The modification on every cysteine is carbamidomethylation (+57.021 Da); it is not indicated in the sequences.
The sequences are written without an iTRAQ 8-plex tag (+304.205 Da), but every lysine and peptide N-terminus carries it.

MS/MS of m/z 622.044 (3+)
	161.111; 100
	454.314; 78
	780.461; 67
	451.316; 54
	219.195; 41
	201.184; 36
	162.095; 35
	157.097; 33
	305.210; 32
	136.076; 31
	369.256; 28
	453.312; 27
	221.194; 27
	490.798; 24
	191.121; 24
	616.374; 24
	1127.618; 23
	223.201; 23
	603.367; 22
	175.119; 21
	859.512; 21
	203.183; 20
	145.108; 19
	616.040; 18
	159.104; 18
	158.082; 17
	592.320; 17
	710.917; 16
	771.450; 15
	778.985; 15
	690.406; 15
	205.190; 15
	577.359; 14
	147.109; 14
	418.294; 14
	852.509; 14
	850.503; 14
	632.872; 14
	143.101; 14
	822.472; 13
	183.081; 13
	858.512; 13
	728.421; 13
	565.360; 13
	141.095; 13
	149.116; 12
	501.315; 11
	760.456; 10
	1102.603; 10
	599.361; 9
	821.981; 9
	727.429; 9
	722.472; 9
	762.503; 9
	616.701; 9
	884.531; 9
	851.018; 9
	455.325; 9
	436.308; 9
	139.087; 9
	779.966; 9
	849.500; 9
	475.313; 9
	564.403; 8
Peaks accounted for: y1 (175.12), y5 (501.32), y8 (771.45), y9 (884.53), y12 (1127.62), b1(2+) (369.26), b4(2+) (490.80), b7(2+) (632.87), b9(2+) (710.92), b10(2+) (760.46), p-H2O(3+) (616.04), p-NH3(3+) (616.37), cleaved tag (305.21)
Potential peptides:
- KGGELGNVGVLGR (prob. 0.99)
Chemical formula: C67[13C]14H142N24[15N]2O23
Calculated monoisotopic mass: 1863.1152 Da
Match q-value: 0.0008
Organism: Phaeodactylum tricornutum
Order taken from the database: G2-E4, G6-N7, L11-G12

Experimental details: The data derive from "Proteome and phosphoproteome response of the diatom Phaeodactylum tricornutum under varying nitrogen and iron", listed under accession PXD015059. The biological source of the sample is Phaeodactylum tricornutum. Sample conditions: material: cells. Proteins were digested with trypsin. The mass spectrometer was LTQ Orbitrap Velos.